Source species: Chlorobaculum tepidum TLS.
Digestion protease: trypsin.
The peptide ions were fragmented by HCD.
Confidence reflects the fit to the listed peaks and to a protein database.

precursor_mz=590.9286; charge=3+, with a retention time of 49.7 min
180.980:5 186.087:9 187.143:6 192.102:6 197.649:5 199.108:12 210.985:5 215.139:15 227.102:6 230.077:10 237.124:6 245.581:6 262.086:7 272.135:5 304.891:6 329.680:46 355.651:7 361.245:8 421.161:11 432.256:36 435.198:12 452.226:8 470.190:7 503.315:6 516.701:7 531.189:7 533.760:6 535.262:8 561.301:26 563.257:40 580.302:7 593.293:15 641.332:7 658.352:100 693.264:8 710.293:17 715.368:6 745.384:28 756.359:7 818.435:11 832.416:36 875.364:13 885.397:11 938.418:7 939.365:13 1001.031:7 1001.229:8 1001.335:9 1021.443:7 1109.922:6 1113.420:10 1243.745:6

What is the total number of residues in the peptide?
15 residues long.

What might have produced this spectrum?
RDYQM[Oxidation]NDSSPEASVR
Confidence: high

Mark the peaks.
{"y_4": 432.256, "y_5": 561.301, "y_6": 658.352, "y_6++": 329.680, "y_7": 745.384, "y_8": 832.416, "b_2": 272.135, "b_3": 435.198, "b_4": 563.257, "b_5": 710.293, "b_5++": 355.651, "b_7": 939.365, "b_7++": 470.190, "b_9": 1113.420, "b_5-NH3": 693.264, "b_7-CH4SO": 875.364, "a_4": 535.262, "internal PE-CO": 199.108, "internal PE": 227.102, "internal ND": 230.077, "internal M[Oxidation]N": 262.086}